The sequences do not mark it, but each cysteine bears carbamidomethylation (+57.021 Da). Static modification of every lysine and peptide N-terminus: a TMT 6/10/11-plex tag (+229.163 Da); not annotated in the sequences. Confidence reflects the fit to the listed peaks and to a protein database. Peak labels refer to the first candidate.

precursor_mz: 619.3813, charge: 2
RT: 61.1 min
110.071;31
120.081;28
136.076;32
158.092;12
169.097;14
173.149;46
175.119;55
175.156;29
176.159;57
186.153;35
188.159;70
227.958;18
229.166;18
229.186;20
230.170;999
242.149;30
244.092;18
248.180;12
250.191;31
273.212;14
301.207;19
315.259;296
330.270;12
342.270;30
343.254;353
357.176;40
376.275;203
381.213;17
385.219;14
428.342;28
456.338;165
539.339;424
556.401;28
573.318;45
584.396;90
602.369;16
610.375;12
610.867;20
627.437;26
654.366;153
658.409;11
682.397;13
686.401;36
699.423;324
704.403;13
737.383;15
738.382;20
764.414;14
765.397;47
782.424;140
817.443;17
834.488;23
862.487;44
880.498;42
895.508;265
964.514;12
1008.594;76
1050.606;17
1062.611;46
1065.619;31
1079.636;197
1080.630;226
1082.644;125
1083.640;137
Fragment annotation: 376.275 -> y1 | 539.339 -> y2 | 654.366 -> y3 | 782.424 -> y5 | 895.508 -> y6 | 343.254 -> b1 | 456.338 -> b2 | 584.396 -> b4 | 699.423 -> b5 | 862.487 -> b6 | 764.414 -> y5-H2O | 765.397 -> y5-NH3 | 315.259 -> a1 | 428.342 -> a2 | 556.401 -> a4 | 834.488 -> a6 | 610.375 -> parent-H2O^2 | 610.867 -> parent-NH3^2 | 242.149 -> IGA internal | 244.092 -> GAD internal | 357.176 -> IGAD internal | 136.076 -> Imm-Y | 230.170 -> intact tag
Top candidate: IIGADYK
Confidence in the match: 65%
Other contenders: none found

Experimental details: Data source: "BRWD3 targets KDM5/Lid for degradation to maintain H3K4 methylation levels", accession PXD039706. The sample material stems from Drosophila melanogaster. Recorded for this sample: material: embryos; time: 18-24 h after egg laying; extract: anti-HA immunoprecipitation; mixed conditions: BRWD3-HA IP and Oregon-R control IP, 3 replicates each. Protease for the digest: trypsin. Instrument and fragmentation method: Orbitrap Fusion, HCD.